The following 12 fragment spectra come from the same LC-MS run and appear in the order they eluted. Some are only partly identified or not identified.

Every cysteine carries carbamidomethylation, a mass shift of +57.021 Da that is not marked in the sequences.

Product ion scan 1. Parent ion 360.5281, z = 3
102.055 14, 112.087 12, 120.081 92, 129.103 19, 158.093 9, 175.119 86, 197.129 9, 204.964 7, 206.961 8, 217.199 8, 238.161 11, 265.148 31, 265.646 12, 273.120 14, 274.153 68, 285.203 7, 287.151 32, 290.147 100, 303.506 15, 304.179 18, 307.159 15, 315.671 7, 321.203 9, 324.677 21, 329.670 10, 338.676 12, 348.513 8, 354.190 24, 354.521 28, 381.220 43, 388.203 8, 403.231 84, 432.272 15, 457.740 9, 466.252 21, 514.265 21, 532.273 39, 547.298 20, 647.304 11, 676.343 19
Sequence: FRKDEIDR via the M+1 peak, 0.99
Molecular formula: C46H75N15O15
Calculated monoisotopic mass: 1077.5567 Da
Peaks accounted for: 102.055 [Imm-E]; 112.087 [Imm-R-NH3]; 120.081 [Imm-F]; 158.093 [y1-NH3]; 175.119 [y1]; 265.148 [b4-H2O++]; 273.120 [y2-NH3]; 274.153 [b4++]; 285.203 [RK internal]; 287.151 [b2-NH3]; 290.147 [y2]; 304.179 [b2]; 329.670 [b5-H2O++]; 338.676 [b5++]; 354.190 [precursor-H2O+++]; 354.521 [precursor-NH3+++]; 388.203 [y6++]; 403.231 [y3]; 432.272 [b3]; 457.740 [y7-NH3++]; 466.252 [y7++]; 514.265 [y4-H2O]; 532.273 [y4]; 547.298 [b4]; 647.304 [y5]; 676.343 [b5]

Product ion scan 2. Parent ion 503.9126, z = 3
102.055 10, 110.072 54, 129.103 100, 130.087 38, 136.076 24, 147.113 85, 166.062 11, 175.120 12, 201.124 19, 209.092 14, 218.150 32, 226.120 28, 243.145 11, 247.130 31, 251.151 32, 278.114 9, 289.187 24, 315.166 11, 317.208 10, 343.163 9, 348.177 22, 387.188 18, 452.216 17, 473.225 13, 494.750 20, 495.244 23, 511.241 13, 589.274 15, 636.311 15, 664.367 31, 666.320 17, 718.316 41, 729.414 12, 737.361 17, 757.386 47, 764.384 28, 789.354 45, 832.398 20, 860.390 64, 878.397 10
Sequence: no peptide assigned

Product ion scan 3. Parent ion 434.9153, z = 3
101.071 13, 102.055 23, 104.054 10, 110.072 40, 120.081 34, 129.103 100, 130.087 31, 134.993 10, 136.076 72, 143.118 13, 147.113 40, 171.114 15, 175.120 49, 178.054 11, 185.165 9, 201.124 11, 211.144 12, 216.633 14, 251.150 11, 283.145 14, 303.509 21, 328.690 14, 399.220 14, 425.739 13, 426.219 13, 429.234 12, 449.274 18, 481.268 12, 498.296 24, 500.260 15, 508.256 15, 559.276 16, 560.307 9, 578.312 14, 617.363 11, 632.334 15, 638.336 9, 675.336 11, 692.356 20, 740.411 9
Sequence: (ac)-KVEVLNESSKK, 0.85
Molecular formula: C56H99N15O20
Calculated monoisotopic mass: 1301.7191 Da
Peaks accounted for: 102.055 [Imm-E]; 129.103 [y1-H2O]; 130.087 [y1-NH3]; 143.118 [a1]; 147.113 [y1]; 171.114 [b1]; 399.220 [b3]; 429.234 [precursor-NH3+++]; 449.274 [y4]; 481.268 [b4-NH3]; 498.296 [b4]; 560.307 [y5-H2O]; 578.312 [y5]; 675.336 [y6-NH3]; 692.356 [y6]

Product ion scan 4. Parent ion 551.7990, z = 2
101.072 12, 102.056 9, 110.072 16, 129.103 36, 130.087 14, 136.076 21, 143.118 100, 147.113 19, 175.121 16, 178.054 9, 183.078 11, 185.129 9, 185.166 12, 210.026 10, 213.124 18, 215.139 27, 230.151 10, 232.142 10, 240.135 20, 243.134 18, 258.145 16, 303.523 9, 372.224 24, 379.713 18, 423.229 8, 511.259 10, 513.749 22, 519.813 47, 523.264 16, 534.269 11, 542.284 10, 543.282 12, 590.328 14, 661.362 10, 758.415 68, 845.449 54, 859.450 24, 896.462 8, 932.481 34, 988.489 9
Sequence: IETDLSAPQK via the M+1 peak, 0.99
Molecular formula: C47H80N12O18
Calculated monoisotopic mass: 1100.5714 Da
Peaks accounted for: 101.072 [Imm-Q]; 102.056 [Imm-E]; 129.103 [y1-H2O]; 130.087 [y1-NH3]; 147.113 [y1]; 215.139 [a2]; 243.134 [b2]; 258.145 [y2-NH3]; 372.224 [y3]; 379.713 [y7++]; 542.284 [precursor-H2O++]; 758.415 [y7]; 859.450 [y8]; 988.489 [y9]

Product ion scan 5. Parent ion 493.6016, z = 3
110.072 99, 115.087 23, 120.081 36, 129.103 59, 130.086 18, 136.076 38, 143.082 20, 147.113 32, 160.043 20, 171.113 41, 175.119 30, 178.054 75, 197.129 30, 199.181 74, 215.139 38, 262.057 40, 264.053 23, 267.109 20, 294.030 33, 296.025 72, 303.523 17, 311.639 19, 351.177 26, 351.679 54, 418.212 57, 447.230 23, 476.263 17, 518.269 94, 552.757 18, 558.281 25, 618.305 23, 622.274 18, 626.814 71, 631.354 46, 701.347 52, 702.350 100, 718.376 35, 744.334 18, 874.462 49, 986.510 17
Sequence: IIHEAFHIANSGR(me), 0.50
Peaks accounted for: 110.072 [Imm-H]; 120.081 [Imm-F]; 199.181 [a2]; 418.212 [y11+++]; 447.230 [y4]; 518.269 [y5]; 558.281 [y10++]; 618.305 [y11-NH3++]; 626.814 [y11++]; 631.354 [y6]; 986.510 [y9]

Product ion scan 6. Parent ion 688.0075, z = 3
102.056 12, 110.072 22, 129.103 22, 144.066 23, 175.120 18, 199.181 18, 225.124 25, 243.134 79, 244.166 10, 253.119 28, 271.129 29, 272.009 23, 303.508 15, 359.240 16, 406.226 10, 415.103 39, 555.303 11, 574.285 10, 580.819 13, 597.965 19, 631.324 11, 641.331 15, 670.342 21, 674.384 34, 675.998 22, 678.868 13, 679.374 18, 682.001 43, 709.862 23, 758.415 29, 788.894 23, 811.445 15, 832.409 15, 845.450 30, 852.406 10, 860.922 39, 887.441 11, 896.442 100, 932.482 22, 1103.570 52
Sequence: (ac)-EVAGSGTHGDLNAHSIDLAR, 0.75
Peaks accounted for: 102.056 [Imm-E]; 110.072 [Imm-H]; 144.066 [a1]; 175.120 [y1]; 243.134 [a2]; 253.119 [b2-H2O]; 271.129 [b2]; 359.240 [y3]; 406.226 [y7++]; 555.303 [y10++]; 574.285 [y17+++]; 597.965 [y18+++]; 641.331 [y12++]; 674.384 [y6]; 682.001 [precursor-H2O+++]; 709.862 [y13++]; 788.894 [y15++]; 811.445 [y7]; 832.409 [y16++]; 852.406 [y17-NH3++]; 860.922 [y17++]; 887.441 [y18-H2O++]; 896.442 [y18++]

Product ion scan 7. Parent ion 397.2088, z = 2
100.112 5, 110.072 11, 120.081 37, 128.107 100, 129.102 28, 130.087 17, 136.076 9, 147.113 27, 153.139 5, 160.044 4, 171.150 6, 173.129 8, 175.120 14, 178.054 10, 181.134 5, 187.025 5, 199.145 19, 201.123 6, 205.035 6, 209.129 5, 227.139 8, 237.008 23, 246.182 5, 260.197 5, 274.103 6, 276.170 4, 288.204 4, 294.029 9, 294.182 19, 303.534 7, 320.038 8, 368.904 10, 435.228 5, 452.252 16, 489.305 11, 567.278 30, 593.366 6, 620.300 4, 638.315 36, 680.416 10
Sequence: (ac)-IADGTFK, 0.85
Molecular formula: C36H56N8O12
Calculated monoisotopic mass: 792.4018 Da
Peaks accounted for: 120.081 [Imm-F]; 128.107 [a1]; 129.102 [y1-H2O]; 130.087 [y1-NH3]; 147.113 [y1]; 199.145 [a2]; 209.129 [b2-H2O]; 227.139 [b2]; 274.103 [DGT internal]; 276.170 [y2-H2O]; 294.182 [y2]; 435.228 [y4-NH3]; 452.252 [y4]; 567.278 [y5]; 620.300 [y6-H2O]; 638.315 [y6]

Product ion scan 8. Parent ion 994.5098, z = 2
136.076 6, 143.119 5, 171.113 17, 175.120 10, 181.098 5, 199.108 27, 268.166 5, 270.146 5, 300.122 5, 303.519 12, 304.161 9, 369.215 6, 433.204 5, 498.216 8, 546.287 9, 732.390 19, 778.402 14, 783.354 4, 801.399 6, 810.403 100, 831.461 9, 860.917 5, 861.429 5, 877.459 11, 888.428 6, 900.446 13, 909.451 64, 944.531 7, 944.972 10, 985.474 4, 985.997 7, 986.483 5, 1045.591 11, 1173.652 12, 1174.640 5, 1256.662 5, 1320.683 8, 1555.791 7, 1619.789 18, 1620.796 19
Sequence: VAPTPSDM(diox)GATLVAVLEER, 0.85
Molecular formula: C84H142N22O31S
Calculated monoisotopic mass: 1986.9932 Da
Peaks accounted for: 143.119 [a2]; 171.113 [b2]; 175.120 [y1]; 181.098 [PT-H2O internal]; 199.108 [PT internal]; 268.166 [b3]; 270.146 [APT internal]; 300.122 [PSD internal]; 304.161 [y2]; 369.215 [b4]; 433.204 [y3]; 498.216 [PTPSD internal]; 546.287 [y4]; 801.399 [y15-H2O++]; 810.403 [y15++]; 860.917 [y16++]; 900.446 [y17-H2O++]; 909.451 [y17++]; 944.972 [y18++]; 985.997 [precursor-NH3++]; 1320.683 [y12]; 1555.791 [b16]; 1619.789 [y15]; 1620.796 [y15 13C]

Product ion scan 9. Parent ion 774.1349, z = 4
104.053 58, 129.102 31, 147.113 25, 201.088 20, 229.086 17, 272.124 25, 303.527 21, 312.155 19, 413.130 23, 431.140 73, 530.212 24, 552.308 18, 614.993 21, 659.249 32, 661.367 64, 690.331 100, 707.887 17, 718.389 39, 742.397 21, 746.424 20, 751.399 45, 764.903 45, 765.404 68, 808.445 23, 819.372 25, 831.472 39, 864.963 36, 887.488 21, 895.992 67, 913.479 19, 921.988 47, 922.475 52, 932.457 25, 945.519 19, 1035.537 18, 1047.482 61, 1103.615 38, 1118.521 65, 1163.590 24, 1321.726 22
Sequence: KDIVDKYQIPIDSIN(deam)TMADLEPWMEK, 0.80 or KDIVDKYQIPIDSINTMADLEPWMEK via the M+1 peak, 0.10
Peaks accounted for for the leading candidate: 104.053 [Imm-M]; 129.102 [y1-H2O]; 147.113 [y1]; 552.308 [b9++]; 690.331 [y5]; 819.372 [y6]; 932.457 [y7]; 1047.482 [y8]; 1103.615 [b9]; 1118.521 [y9]

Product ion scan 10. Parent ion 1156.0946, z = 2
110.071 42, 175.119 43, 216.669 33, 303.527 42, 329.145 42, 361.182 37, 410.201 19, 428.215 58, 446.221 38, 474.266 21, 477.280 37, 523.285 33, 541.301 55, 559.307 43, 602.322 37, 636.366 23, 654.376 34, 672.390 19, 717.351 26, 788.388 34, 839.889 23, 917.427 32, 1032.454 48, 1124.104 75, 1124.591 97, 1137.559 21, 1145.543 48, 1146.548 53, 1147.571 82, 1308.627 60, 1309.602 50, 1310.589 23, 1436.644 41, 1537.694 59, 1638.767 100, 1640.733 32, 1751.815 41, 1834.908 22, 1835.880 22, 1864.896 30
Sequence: TGSTVLLTTQYLDEADQLADR via the M+1 peak, 0.90
Molecular formula: C98H160N26O38
Calculated monoisotopic mass: 2309.1387 Da
Peaks accounted for: 175.119 [y1]; 329.145 [b4-H2O]; 361.182 [y3]; 428.215 [b5-H2O]; 446.221 [b5]; 474.266 [y4]; 541.301 [b6-H2O]; 559.307 [b6]; 602.322 [y5]; 654.376 [b7-H2O]; 672.390 [b7]; 717.351 [y6]; 788.388 [y7]; 917.427 [y8]; 1032.454 [y9]; 1145.543 [y10]; 1146.548 [y10 13C]; 1436.644 [y12]; 1537.694 [y13]; 1638.767 [y14]; 1751.815 [y15]; 1864.896 [y16]

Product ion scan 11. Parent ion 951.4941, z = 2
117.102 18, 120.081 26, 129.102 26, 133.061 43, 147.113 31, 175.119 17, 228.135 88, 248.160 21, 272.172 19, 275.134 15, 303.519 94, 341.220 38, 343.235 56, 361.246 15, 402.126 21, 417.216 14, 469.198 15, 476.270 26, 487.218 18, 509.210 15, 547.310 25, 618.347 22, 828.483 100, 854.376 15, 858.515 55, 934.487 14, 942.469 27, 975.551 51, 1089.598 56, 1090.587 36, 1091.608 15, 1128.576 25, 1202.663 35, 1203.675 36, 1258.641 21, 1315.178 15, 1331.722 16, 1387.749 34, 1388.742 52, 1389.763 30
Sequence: NDN(deam)GLGQLNFPLAADITK, 0.40 or NDNGLGQLN(deam)FPLAADITK, 0.20 or N(deam)DNGLGQLNFPLAADITK, 0.15 or NDNGLGQ(deam)LNFPLAADITK, 0.15
Peaks accounted for for the leading candidate: 120.081 [Imm-F]; 129.102 [y1-H2O]; 147.113 [y1]; 228.135 [LN internal]; 248.160 [y2]; 343.235 [y3-H2O]; 361.246 [y3]; 402.126 [b4]; 476.270 [y4]; 547.310 [y5]; 618.347 [y6]; 828.483 [y8]; 942.469 [precursor-H2O++]; 975.551 [y9]; 1089.598 [y10]; 1202.663 [y11]; 1203.675 [y11 13C]; 1387.749 [y13]; 1388.742 [y13 13C]

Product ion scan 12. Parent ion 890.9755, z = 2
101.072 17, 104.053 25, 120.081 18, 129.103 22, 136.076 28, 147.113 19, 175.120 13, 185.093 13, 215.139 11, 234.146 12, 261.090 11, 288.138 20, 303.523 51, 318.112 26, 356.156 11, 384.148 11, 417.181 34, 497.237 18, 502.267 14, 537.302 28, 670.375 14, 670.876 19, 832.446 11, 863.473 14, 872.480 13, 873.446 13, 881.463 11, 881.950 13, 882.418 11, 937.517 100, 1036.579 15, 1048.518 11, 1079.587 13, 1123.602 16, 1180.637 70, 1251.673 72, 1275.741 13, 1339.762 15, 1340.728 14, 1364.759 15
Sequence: VGMEIAGSVPW(kyn)IGGYIK, 0.85
Molecular formula: C82H129N19O23S
Calculated monoisotopic mass: 1779.9229 Da
Peaks accounted for: 104.053 [Imm-M]; 129.103 [a2]; 136.076 [Imm-Y]; 147.113 [y1]; 261.090 [ME internal]; 288.138 [b3]; 318.112 [GME internal]; 417.181 [b4]; 537.302 [y5]; 937.517 [y8]; 1036.579 [y9]; 1180.637 [y11]; 1251.673 [y12]; 1364.759 [y13]

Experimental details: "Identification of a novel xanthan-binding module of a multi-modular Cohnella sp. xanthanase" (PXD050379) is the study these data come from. The sample was sourced from Cohnella sp. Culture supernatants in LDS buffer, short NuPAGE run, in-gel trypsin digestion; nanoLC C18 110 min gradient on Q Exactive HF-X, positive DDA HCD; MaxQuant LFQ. Experimental condition: strain: 56 VKM B-36720; genome: JAZDQE000000000; material: culture supernatant (secretome); extract: in-gel tryptic digest. Proteins were digested with trypsin. Peptide fragmentation: HCD.